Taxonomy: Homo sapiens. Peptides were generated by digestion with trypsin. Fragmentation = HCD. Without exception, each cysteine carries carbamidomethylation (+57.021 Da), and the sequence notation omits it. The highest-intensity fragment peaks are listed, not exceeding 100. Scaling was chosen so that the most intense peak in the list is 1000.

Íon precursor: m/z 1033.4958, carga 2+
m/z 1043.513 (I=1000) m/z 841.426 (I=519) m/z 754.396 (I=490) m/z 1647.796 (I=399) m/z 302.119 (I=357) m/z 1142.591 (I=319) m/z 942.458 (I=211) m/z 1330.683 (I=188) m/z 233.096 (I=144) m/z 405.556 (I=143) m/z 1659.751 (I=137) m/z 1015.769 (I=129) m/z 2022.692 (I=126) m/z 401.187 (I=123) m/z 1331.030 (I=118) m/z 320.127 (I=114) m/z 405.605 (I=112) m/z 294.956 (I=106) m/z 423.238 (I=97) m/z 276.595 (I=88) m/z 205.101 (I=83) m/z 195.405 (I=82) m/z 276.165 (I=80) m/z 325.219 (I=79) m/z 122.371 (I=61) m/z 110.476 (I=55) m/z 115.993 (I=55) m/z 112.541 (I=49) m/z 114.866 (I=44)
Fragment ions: 276.165 y2 +TR, 423.238 y3 +F, 754.396 y6 +PYA, 841.426 y7 +S, 942.458 y8 +T, 1043.513 y9 +T, 1142.591 y10 +V, 1330.683 y12 +ST, 1647.796 y15 +TTD, 233.096 b2 +TM, 320.127 b3 +S, 302.119 b3-H2O, 401.187 b4-H2O, 205.101 a2
Likeliest peptide: TMSVTTDSTVTTSPYAFTR (near certain, 99%)
Modified residues: none | Monoisotopic mass: 2064.9674 Da | Share of listed intensity explained: 75% | Protein match: Methylcytosine dioxygenase TET2 (TET2, Q6N021) | Species: Homo sapiens